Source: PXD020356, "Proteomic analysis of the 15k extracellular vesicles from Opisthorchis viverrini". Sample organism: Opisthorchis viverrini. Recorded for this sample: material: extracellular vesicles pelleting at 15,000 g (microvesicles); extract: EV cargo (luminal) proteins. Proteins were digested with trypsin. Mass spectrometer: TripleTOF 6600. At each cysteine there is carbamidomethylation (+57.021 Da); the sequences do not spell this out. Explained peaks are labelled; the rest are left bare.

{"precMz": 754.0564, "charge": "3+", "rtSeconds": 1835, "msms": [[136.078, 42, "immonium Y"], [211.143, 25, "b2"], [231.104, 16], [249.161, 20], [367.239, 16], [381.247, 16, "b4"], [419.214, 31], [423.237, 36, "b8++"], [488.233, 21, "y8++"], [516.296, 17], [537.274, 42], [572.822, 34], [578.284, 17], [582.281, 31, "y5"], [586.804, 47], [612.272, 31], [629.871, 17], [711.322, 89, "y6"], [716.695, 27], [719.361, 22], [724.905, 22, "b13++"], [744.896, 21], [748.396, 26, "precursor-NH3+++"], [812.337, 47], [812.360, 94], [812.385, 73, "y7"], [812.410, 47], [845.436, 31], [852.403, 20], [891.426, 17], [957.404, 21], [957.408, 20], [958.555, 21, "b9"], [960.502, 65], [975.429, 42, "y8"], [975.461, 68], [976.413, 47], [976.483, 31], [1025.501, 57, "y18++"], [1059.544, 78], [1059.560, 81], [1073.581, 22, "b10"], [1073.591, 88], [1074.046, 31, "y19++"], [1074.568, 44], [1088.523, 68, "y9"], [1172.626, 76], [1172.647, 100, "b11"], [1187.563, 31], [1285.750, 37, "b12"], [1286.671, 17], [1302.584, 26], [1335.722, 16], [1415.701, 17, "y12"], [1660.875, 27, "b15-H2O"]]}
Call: IPGLVNHNLDVLYTEYSANK (prob. 99%)
Modified residues: none
Explained intensity: 38%
Cleavages seen: 11 of 19
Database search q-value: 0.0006
Species: Opisthorchis viverrini
Neutral mass: 2259.147 Da